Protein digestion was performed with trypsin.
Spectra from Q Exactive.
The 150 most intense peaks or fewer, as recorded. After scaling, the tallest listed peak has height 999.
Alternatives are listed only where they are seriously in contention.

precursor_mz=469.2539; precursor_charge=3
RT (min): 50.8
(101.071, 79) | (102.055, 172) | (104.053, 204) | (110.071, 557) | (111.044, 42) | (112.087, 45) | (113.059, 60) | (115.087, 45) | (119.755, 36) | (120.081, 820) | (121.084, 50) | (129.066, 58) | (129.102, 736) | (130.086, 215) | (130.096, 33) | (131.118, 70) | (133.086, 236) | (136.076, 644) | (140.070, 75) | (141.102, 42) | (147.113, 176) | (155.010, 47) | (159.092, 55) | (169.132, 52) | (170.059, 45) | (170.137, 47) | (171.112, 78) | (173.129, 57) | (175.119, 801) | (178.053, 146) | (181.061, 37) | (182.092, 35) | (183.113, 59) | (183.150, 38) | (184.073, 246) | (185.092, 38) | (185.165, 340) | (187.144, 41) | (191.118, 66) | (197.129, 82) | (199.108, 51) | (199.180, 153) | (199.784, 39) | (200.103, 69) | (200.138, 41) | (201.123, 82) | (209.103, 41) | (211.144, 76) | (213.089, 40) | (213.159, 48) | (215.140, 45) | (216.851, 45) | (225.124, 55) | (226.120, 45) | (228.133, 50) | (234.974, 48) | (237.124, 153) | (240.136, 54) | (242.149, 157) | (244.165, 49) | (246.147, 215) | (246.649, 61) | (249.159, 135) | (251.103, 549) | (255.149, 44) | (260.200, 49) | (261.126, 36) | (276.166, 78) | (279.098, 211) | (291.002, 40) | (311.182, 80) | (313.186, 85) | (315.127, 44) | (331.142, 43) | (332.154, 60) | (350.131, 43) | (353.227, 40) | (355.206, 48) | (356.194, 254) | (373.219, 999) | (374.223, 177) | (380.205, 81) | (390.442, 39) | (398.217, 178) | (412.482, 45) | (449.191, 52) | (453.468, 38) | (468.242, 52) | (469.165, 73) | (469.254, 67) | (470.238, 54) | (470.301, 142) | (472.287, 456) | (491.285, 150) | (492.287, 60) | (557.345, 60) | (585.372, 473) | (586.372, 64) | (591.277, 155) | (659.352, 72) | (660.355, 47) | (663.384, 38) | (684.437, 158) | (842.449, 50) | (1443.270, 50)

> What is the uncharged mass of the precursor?
1404.740 Da, which is the difference m/z − 1.00728 multiplied by 3.

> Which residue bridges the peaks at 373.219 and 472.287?
Observed difference: 99.068. Matching residue: valine (V). Residue mass: 99.068.

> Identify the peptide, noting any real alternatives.
#1 DYIQAMVIVPTR, probability 0.99

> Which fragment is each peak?
immonium Q 101.071, immonium M 104.053, immonium R-NH3 112.087, immonium Y 136.076, y1 175.119, y4-NH3²⁺ 228.133, a2 251.103, y2 276.166, b2 279.098, internal IQA 313.186, internal QAM 331.142, y3-H2O 355.206, y3-NH3 356.194, y3 373.219, y3 isotope 374.223, prec³⁺ 469.254, y4 472.287, y5 585.372, y5 isotope 586.372, b5 591.277, y6 684.437

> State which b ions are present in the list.
b2 and b5.

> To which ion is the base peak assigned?
Ion y3 is the peak at m/z 373.219: the last 3 residues (PTR), charge 1+.

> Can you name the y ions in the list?
y1, y2, y3, y4, y5 and y6.